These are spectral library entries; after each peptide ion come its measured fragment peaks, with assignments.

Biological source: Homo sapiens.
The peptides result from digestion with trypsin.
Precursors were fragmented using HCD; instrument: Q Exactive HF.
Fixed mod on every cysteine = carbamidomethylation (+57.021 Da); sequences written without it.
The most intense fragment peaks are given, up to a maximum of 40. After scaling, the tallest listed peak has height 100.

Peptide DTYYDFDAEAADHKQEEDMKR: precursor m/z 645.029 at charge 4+
#1 189.087 / 58 a2
#2 217.080 / 32 b2
#3 235.108 / 54 internal DF-CO
#4 263.103 / 21 internal DF
#5 279.099 / 31 internal YD
#6 299.140 / 67
#7 334.139 / 19 internal FDA
#8 362.136 / 37 b3-H2O
#9 378.130 / 22 internal DFD
#10 434.256 / 22 y3
#11 442.159 / 20 internal YYD
#12 506.202 / 24
#13 565.320 / 29
#14 600.793 / 58 y9^2+
#15 627.367 / 34
#16 628.349 / 45
#17 636.333 / 26
#18 638.638 / 21
#19 658.308 / 19 y10^2+
#20 678.324 / 20 y5
#21 693.379 / 32
#22 693.828 / 25 y11^2+
#23 729.343 / 85 y12^2+
#24 784.458 / 29
#25 784.857 / 22 y13-H2O^2+
#26 793.865 / 53 y13^2+
#27 806.481 / 23
#28 829.381 / 84 y14^2+
#29 830.369 / 19
#30 886.898 / 100 y15^2+
#31 932.465 / 24
#32 934.522 / 19
#33 935.423 / 39 y7
#34 960.432 / 71 y16^2+
#35 1017.945 / 88 y17^2+
#36 1024.453 / 26
#37 1046.565 / 30
#38 1062.584 / 37
#39 1063.537 / 35
#40 1200.593 / 29
Estimated probability: 0.99